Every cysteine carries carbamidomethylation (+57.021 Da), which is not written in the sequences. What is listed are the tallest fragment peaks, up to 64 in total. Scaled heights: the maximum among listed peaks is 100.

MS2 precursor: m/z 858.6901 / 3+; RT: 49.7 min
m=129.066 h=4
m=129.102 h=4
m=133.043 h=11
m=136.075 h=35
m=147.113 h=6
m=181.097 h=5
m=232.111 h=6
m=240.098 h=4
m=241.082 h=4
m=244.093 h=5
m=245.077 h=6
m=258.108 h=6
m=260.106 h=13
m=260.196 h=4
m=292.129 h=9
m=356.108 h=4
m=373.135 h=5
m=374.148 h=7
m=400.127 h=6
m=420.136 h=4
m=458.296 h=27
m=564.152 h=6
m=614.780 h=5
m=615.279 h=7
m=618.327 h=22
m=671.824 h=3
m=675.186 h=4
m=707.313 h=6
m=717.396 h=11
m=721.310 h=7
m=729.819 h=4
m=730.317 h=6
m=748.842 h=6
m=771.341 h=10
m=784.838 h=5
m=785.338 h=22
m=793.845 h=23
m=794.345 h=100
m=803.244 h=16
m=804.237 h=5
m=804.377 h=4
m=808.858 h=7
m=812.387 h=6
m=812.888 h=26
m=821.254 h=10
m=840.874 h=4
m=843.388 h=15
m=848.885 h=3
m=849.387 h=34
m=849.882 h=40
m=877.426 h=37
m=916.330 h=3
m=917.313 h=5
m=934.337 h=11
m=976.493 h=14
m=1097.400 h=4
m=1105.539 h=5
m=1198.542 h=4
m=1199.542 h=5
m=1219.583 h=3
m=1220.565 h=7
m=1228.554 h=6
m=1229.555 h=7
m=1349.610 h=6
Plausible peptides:
#1 EQCCNELYQEDQ(deam)VCVCPTLK (0.98)
Monoisotopic mass: 2573.0542 Da
Precursor error: -2.2 ppm
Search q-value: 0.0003
Measured neutral mass: 2573.048 Da
Residues the ladder does not order: E1-Q2, C3-E6, P17-T18
Ions assigned:
m=129.066 h=4 (unknown)
m=129.102 h=4 (y(1)-H2O)
m=133.043 h=11 (immonium C(cam))
m=136.075 h=35 (immonium Y)
m=147.113 h=6 (y(1))
m=181.097 h=5 (unknown)
m=232.111 h=6 (unknown)
m=240.098 h=4 (b(2)-H2O)
m=241.082 h=4 (b(2)-NH3)
m=244.093 h=5 (unknown)
m=245.077 h=6 (unknown)
m=258.108 h=6 (b(2))
m=260.106 h=13 (unknown)
m=260.196 h=4 (y(2))
m=292.129 h=9 (unknown)
m=356.108 h=4 (unknown)
m=373.135 h=5 (internal-QED)
m=374.148 h=7 (unknown)
m=400.127 h=6 (b(3)-H2O)
m=420.136 h=4 (internal-CVC)
m=458.296 h=27 (y(4))
m=564.152 h=6 (internal-CCNE)
m=614.780 h=5 (unknown)
m=615.279 h=7 (unknown)
m=618.327 h=22 (y(5))
m=671.824 h=3 (unknown)
m=675.186 h=4 (b(5)-NH3)
m=707.313 h=6 (unknown)
m=717.396 h=11 (y(6))
m=721.310 h=7 (unknown)
m=729.819 h=4 (unknown)
m=730.317 h=6 (unknown)
m=748.842 h=6 (unknown)
m=771.341 h=10 (unknown)
m=784.838 h=5 (unknown)
m=785.338 h=22 (unknown)
m=793.845 h=23 (unknown)
m=794.345 h=100 (unknown)
m=803.244 h=16 (b(6)-H2O)
m=804.237 h=5 (unknown)
m=804.377 h=4 (unknown)
m=808.858 h=7 (unknown)
m=812.387 h=6 (unknown)
m=812.888 h=26 (unknown)
m=821.254 h=10 (b(6))
m=840.874 h=4 (unknown)
m=843.388 h=15 (unknown)
m=848.885 h=3 (unknown)
m=849.387 h=34 (unknown)
m=849.882 h=40 (unknown)
m=877.426 h=37 (y(7))
m=916.330 h=3 (b(7)-H2O)
m=917.313 h=5 (b(7)-NH3)
m=934.337 h=11 (b(7))
m=976.493 h=14 (y(8))
m=1097.400 h=4 (b(8))
m=1105.539 h=5 (y(9))
m=1198.542 h=4 (unknown)
m=1199.542 h=5 (unknown)
m=1219.583 h=3 (unknown)
m=1220.565 h=7 (y(10))
m=1228.554 h=6 (unknown)
m=1229.555 h=7 (unknown)
m=1349.610 h=6 (y(11))

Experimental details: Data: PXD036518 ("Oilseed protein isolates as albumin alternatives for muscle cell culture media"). Sample details: organism: Brassica napus; material: rapeseed protein isolate; extract: alkaline extraction, acid precipitation, soluble at pH 7.2, ultrafiltration 3 kDa. Enzyme used for proteolysis: trypsin. How were the spectra acquired? On Orbitrap Exploris 480, using HCD.